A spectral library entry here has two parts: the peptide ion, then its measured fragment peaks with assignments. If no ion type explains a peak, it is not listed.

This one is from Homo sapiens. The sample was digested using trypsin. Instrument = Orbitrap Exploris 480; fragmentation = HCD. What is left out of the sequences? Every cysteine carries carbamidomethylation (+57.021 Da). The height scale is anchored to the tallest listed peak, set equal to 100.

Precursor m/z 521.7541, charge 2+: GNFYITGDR
• m/z: 120.082 | I: 65 immonium F
• m/z: 136.076 | I: 20 immonium Y
• m/z: 172.072 | I: 85 b2
• m/z: 175.121 | I: 46 y1
• m/z: 319.142 | I: 21 b3
• m/z: 448.217 | I: 67 y4
• m/z: 561.299 | I: 100 y5
• m/z: 724.369 | I: 89 y6
Estimated confidence: confident, 99%

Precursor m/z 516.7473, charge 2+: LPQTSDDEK
• m/z: 129.102 | I: 15 y1-H2O
• m/z: 130.086 | I: 6 y1-NH3
• m/z: 147.113 | I: 15 y1
• m/z: 183.149 | I: 16 a2
• m/z: 198.124 | I: 5 internal PQ-CO
• m/z: 202.120 | I: 1 internal QT-CO
• m/z: 211.145 | I: 9 b2
• m/z: 226.119 | I: 28 internal PQ
• m/z: 230.114 | I: 2 internal QT
• m/z: 258.144 | I: 23 y2-H2O
• m/z: 276.156 | I: 32 y2
• m/z: 309.157 | I: 2 internal PQT-H2O
• m/z: 318.094 | I: 2 internal SDD
• m/z: 321.194 | I: 1 b3-H2O
• m/z: 327.168 | I: 6 internal PQT
• m/z: 339.204 | I: 3 b3
• m/z: 391.183 | I: 9 y3
• m/z: 402.672 | I: 6 y7-H2O++
• m/z: 403.168 | I: 2 y7-NH3++
• m/z: 411.679 | I: 1 y7++
• m/z: 440.250 | I: 1 b4
• m/z: 451.201 | I: 12 y8-H2O++
• m/z: 451.693 | I: 18 y8-NH3++
• m/z: 460.205 | I: 100 y8++
• m/z: 506.212 | I: 3 y4
• m/z: 529.227 | I: 5 internal PQTSD
• m/z: 575.227 | I: 1 y5-H2O
• m/z: 593.242 | I: 12 y5
• m/z: 642.314 | I: 1 b6
• m/z: 644.252 | I: 19 internal PQTSDD
• m/z: 694.290 | I: 46 y6
• m/z: 757.337 | I: 7 b7
• m/z: 804.336 | I: 9 y7-H2O
• m/z: 805.324 | I: 27 y7-NH3
• m/z: 822.349 | I: 27 y7
• m/z: 886.385 | I: 1 b8
• m/z: 919.403 | I: 23 y8
Estimated confidence: confident, 99%

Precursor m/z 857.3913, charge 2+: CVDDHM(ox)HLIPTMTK
• m/z: 199.108 | I: 8 internal PT
• m/z: 232.111 | I: 13 a2
• m/z: 248.160 | I: 26 y2
• m/z: 330.149 | I: 8 internal PTM
• m/z: 379.200 | I: 9 y3
• m/z: 431.195 | I: 9 internal PTMT
• m/z: 480.247 | I: 7 y4
• m/z: 503.701 | I: 6 b8-H2O++
• m/z: 512.698 | I: 8 b8++
• m/z: 559.289 | I: 11 y5-H2O
• m/z: 577.302 | I: 100 y5
• m/z: 612.823 | I: 6 y10++
• m/z: 690.389 | I: 9 y6
• m/z: 825.390 | I: 27 parent-CH4SO++
• m/z: 848.383 | I: 9 parent-H2O++
• m/z: 911.314 | I: 13 b7
• m/z: 940.527 | I: 12 y8
• m/z: 1024.407 | I: 22 b8
• m/z: 1137.470 | I: 34 b9
Estimated confidence: confident, 99%

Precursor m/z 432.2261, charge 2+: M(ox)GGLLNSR
• m/z: 115.051 | I: 12 internal GG
• m/z: 120.049 | I: 16 a1
• m/z: 141.067 | I: 13 b2-CH4SO
• m/z: 175.119 | I: 34 y1
• m/z: 205.065 | I: 36 b2
• m/z: 262.087 | I: 42 b3
• m/z: 262.155 | I: 17 y2
• m/z: 400.224 | I: 58 parent-CH4SO++
• m/z: 488.249 | I: 20 b5
• m/z: 489.278 | I: 98 y4
• m/z: 602.362 | I: 100 y5
Estimated confidence: probable, 85%

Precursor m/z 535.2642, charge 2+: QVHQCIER
• m/z: 112.087 | I: 3 immonium R-NH3
• m/z: 158.093 | I: 4 y1-NH3
• m/z: 175.119 | I: 34 y1
• m/z: 200.140 | I: 35 a2
• m/z: 210.124 | I: 28 b2-H2O
• m/z: 211.107 | I: 2 b2-NH3
• m/z: 228.134 | I: 7 b2
• m/z: 237.136 | I: 3 internal VH
• m/z: 266.125 | I: 9 internal HQ
• m/z: 287.134 | I: 3 y2-NH3
• m/z: 289.098 | I: 2 internal QC
• m/z: 304.162 | I: 8 y2
• m/z: 347.181 | I: 10 b3-H2O
• m/z: 348.167 | I: 25 b3-NH3
• m/z: 365.193 | I: 17 b3
• m/z: 417.244 | I: 9 y3
• m/z: 421.701 | I: 75 y6++
• m/z: 471.234 | I: 5 y7++
• m/z: 476.224 | I: 11 b4-NH3
• m/z: 493.251 | I: 3 b4
• m/z: 526.259 | I: 55 parent-H2O++
• m/z: 526.756 | I: 79 parent-NH3++
• m/z: 539.239 | I: 2 internal HQCI
• m/z: 577.277 | I: 49 y4
• m/z: 636.257 | I: 5 b5-NH3
• m/z: 687.322 | I: 9 y5-H2O
• m/z: 688.311 | I: 19 y5-NH3
• m/z: 705.335 | I: 84 y5
• m/z: 825.367 | I: 5 y6-NH3
• m/z: 842.394 | I: 100 y6
• m/z: 941.463 | I: 4 y7
Estimated confidence: confident, 99%